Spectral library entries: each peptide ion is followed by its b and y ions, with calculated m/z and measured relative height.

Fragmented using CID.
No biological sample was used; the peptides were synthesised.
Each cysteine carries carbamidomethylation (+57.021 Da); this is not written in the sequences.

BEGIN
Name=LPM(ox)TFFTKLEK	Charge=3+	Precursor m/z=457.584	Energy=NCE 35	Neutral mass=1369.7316
211.144 3% [b2]
383.229 1% [y6 2+]
389.239 3% [y3]
507.287 4% [y8 2+]
517.334 1% [y4]
548.299 4% [b9 2+]
580.805 19% [y9 2+]
606.296 3% [b5]
612.820 6% [b10 2+]
618.382 3% [y5]
629.331 100% [y10 2+]
765.451 1% [y6]
END

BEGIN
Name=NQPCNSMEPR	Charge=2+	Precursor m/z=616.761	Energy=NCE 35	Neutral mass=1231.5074
243.109 19% [b2]
272.172 13% [y2]
401.214 4% [y3]
495.710 34% [y8 2+]
500.192 3% [b4]
532.255 2% [y4]
559.740 3% [y9 2+]
733.330 14% [y6]
832.308 2% [b7]
893.360 2% [y7]
961.350 6% [b8]
990.413 100% [y8]
END

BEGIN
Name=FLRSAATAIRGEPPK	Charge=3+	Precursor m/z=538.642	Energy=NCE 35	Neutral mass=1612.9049
244.166 6% [y2]
323.687 3% [b6 2+]
341.218 28% [y3]
342.195 5% [y6 2+]
374.211 1% [b7 2+]
417.261 2% [b3]
466.272 3% [b9 2+]
470.261 1% [y4]
504.293 2% [b4]
520.298 14% [y10 2+]
527.282 9% [y5]
544.322 2% [b10 2+]
555.817 1% [y11 2+]
572.833 3% [b11 2+]
575.330 3% [b5]
599.333 3% [y12 2+]
637.354 100% [b12 2+]
646.367 3% [b6]
677.383 3% [y13 2+]
683.383 4% [y6]
685.881 26% [b13 2+]
733.926 3% [y14 2+]
734.407 5% [b14 2+]
747.415 1% [b7]
818.452 2% [b8]
931.536 1% [b9]
END

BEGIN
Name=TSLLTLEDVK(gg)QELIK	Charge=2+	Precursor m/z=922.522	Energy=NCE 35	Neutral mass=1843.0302
260.197 1% [y2]
302.171 5% [b3]
373.281 10% [y3]
415.255 6% [b4]
502.324 32% [y4]
516.303 8% [b5]
543.811 2% [y8 2+]
608.333 3% [y9 2+]
629.387 10% [b6]
630.382 33% [y5]
664.875 5% [y10 2+]
715.398 17% [y11 2+]
736.386 3% [b12 2+]
758.429 13% [b7]
771.940 21% [y12 2+]
792.928 7% [b13 2+]
828.483 25% [y13 2+]
849.470 6% [b14 2+]
872.520 72% [y6]
873.456 30% [b8]
971.588 32% [y7]
972.525 25% [b9]
1086.615 75% [y8]
1214.663 16% [b10]
1215.658 100% [y9]
1328.742 52% [y10]
1342.721 15% [b11]
1429.790 52% [y11]
1471.764 10% [b12]
1542.874 7% [y12]
1584.848 13% [b13]
1697.932 14% [b14]
END

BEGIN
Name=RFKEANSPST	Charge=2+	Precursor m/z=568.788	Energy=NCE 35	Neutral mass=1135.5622
207.098 2% [y2]
304.177 38% [b2]
373.701 4% [b6 2+]
391.182 13% [y4]
417.217 4% [b7 2+]
432.272 13% [b3]
465.743 21% [b8 2+]
490.738 47% [y9 2+]
505.225 8% [y5]
509.259 100% [b9 2+]
561.314 13% [b4]
632.352 11% [b5]
705.305 8% [y7]
746.394 30% [b6]
833.400 74% [y8]
980.468 6% [y9]
1017.511 4% [b9]
END

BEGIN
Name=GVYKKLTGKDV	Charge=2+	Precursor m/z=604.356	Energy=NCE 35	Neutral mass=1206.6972
233.113 1% [y2]
260.142 1% [y5 2+]
320.160 3% [b3]
345.221 7% [b6 2+]
361.208 4% [y3]
380.732 2% [y7 2+]
418.230 9% [y4]
424.255 3% [b8 2+]
444.779 4% [y8 2+]
448.255 4% [b4]
488.303 100% [b9 2+]
519.277 19% [y5]
526.311 32% [y9 2+]
545.816 44% [b10 2+]
576.350 18% [b5]
632.361 9% [y6]
689.434 13% [b6]
760.456 21% [y7]
790.482 10% [b7]
847.504 2% [b8]
888.551 13% [y8]
975.599 2% [b9]
1051.615 7% [y9]
1090.625 1% [b10]
END

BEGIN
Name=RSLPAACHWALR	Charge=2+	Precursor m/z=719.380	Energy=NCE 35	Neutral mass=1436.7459
244.140 3% [b2]
357.224 9% [b3]
359.240 3% [y3]
447.224 21% [b8 2+]
492.745 3% [y8 2+]
525.314 6% [b5]
540.264 36% [b9 2+]
541.272 18% [y9 2+]
545.319 12% [y4]
575.782 100% [b10 2+]
596.352 12% [b6]
597.814 12% [y10 2+]
632.324 33% [b11 2+]
641.330 12% [y11 2+]
682.378 21% [y5]
756.382 24% [b7]
842.409 9% [y6]
893.441 36% [b8]
913.446 12% [y7]
984.483 6% [y8]
1079.520 12% [b9]
1081.536 52% [y9]
1150.557 12% [b10]
1194.620 27% [y10]
1263.641 48% [b11]
1281.652 48% [y11]
END

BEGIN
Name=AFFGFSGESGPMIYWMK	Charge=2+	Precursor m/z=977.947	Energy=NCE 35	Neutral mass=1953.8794
278.153 2% [y2]
366.181 1% [b3]
423.203 4% [b4]
464.233 31% [y3]
513.251 1% [y8 2+]
570.271 12% [b5]
621.288 2% [y10 2+]
627.296 100% [y4]
657.303 7% [b6]
693.315 1% [y12 2+]
714.325 6% [b7]
740.380 11% [y5]
766.849 2% [y13 2+]
795.360 12% [y14 2+]
843.367 38% [b8]
868.894 54% [y15 2+]
871.420 4% [y6]
930.399 28% [b9]
942.428 8% [y16 2+]
968.473 36% [y7]
987.421 2% [b10]
1025.495 71% [y8]
1084.473 2% [b11]
1112.527 54% [y9]
1215.514 8% [b12]
1241.569 12% [y10]
1298.591 40% [y11]
1328.598 57% [b13]
1385.623 54% [y12]
1491.661 28% [b14]
1532.691 5% [y13]
1589.713 8% [y14]
1677.741 10% [b15]
1808.781 11% [b16]
END

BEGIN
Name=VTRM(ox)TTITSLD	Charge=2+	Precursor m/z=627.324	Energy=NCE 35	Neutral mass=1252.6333
201.123 4% [b2]
247.129 17% [y2]
334.161 11% [y3]
410.223 2% [b7 2+]
435.209 52% [y4]
460.747 7% [b8 2+]
504.260 43% [b4]
548.293 13% [y5]
560.805 96% [b10 2+]
577.790 7% [y10 2+]
605.308 28% [b5]
649.340 2% [y6]
706.355 13% [b6]
819.439 100% [b7]
920.487 50% [b8]
1007.519 35% [b9]
1053.525 4% [y9]
END

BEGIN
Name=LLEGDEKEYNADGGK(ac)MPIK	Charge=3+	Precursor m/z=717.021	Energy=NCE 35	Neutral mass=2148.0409
227.175 9% [b2]
244.649 13% [y4 2+]
260.197 4% [y2]
356.218 8% [b3]
357.250 24% [y3]
358.212 8% [y6 2+]
386.723 6% [y7 2+]
413.239 9% [b4]
444.236 10% [y8 2+]
457.727 9% [b8 2+]
479.755 20% [y9 2+]
488.290 21% [y4]
528.266 24% [b5]
536.776 14% [y10 2+]
539.259 15% [b9 2+]
596.280 20% [b10 2+]
618.308 19% [y11 2+]
631.799 68% [b11 2+]
657.309 11% [b6]
658.396 16% [y5]
682.829 13% [y12 2+]
689.312 68% [b12 2+]
746.334 13% [b14 2+]
772.439 51% [y7]
785.404 6% [b7]
811.398 12% [y14 2+]
831.386 22% [b15 2+]
868.912 12% [y15 2+]
887.466 70% [y8]
896.907 18% [b16 2+]
897.422 40% [y16 2+]
914.447 8% [b8]
945.433 7% [b17 2+]
958.503 18% [y9]
961.944 100% [y17 2+]
1001.975 21% [b18 2+]
1018.486 14% [y18 2+]
1072.546 5% [y10]
1077.510 10% [b9]
1191.553 14% [b10]
1235.609 1% [y11]
1262.590 4% [b11]
1377.617 1% [b12]
END

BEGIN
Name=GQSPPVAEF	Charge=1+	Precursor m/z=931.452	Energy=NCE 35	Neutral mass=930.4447
562.287 4% [y5]
566.293 18% [b6]
637.330 32% [b7]
659.340 100% [y6]
746.372 25% [y7]
766.373 39% [b8]
END

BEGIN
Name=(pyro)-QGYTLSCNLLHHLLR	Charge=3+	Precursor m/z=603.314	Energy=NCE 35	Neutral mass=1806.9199
332.124 2% [b3]
338.206 2% [y5 2+]
394.748 2% [y6 2+]
401.287 1% [y3]
433.172 18% [b4]
451.290 2% [y7 2+]
508.312 6% [y8 2+]
538.346 3% [y4]
546.256 4% [b5]
588.327 16% [y9 2+]
631.843 100% [y10 2+]
675.405 3% [y5]
688.385 55% [y11 2+]
738.909 13% [y12 2+]
788.489 1% [y6]
820.440 2% [y13 2+]
END